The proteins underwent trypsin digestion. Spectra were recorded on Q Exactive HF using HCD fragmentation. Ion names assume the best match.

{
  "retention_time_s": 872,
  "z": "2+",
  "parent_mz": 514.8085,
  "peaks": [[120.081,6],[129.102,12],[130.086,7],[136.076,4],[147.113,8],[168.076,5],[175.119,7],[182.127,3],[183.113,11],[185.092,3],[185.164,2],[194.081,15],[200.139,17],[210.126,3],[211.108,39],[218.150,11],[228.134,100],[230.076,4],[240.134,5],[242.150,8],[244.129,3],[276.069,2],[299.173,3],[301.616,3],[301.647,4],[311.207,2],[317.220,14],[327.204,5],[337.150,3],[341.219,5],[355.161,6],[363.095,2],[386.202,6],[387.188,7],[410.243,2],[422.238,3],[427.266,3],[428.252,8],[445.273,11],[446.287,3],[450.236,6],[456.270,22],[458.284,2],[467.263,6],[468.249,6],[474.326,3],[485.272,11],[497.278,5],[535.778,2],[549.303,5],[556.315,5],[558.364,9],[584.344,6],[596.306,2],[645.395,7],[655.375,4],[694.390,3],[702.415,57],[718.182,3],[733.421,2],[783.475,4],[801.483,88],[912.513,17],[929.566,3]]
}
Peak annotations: y1 147.113, y2 218.150, y3 317.220, y4 445.273, y5 558.364, y6 645.395, y7 702.415, y8 801.483, b2 228.134, b3 327.204, b6 584.344, y1-H2O 129.102, y1-NH3 130.086, y4-H2O 427.266, y4-NH3 428.252, y8-H2O 783.475, y9-NH3 912.513, y9-H2O(2+) 456.270, b2-H2O 210.126, b2-NH3 211.108, b7-H2O 694.390, a2 200.139, LQ internal 242.150, VGS internal 244.129, QVA internal 299.173, LQV internal 341.219, GSLQ internal 386.202
Suggested sequence: VQVGSLQVAK, probability 99%
Modified residues: none; Elemental formula: C45H81N13O14; Share of listed intensity explained: 74%; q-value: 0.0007